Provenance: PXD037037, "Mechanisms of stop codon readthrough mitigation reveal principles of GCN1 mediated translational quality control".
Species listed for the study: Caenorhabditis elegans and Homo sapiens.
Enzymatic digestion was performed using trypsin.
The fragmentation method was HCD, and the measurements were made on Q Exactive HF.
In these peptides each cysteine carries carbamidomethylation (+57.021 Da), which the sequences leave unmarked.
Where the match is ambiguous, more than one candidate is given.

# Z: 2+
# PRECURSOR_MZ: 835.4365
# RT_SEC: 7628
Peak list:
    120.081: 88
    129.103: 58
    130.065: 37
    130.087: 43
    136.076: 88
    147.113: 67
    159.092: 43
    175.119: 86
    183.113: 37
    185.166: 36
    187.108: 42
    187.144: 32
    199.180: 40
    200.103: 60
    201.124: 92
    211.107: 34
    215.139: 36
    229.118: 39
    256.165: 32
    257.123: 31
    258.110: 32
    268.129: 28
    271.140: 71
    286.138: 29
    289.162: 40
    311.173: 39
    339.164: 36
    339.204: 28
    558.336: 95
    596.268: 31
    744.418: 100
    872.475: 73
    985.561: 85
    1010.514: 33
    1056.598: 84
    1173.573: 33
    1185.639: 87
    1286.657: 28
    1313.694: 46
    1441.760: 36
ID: EVGAQEALQWGLVNR, 99%
Modified residues: none
Mass error: +0.0 ppm
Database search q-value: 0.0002
From protein: Enoyl-CoA hydratase (ech-3, Q20376)
Species: Caenorhabditis elegans
Residues whose order the peaks leave open: E1-V2, G11-V13
Identified fragments: y_1 = 175.119; y_2 = 289.162; y_5 = 558.336; y_6 = 744.418; y_7 = 872.475; y_8 = 985.561; y_9 = 1056.598; y_10 = 1185.639; y_11 = 1313.694; y_13 = 1441.760; b_2 = 229.118; b_3 = 286.138; b_2-H2O = 211.107; b_3-H2O = 268.129; b_4-H2O = 339.164; b_6-H2O = 596.268; a_2 = 201.124; internal AQ = 200.103; internal GAQ = 257.123; internal QE = 258.110; Imm-W = 159.092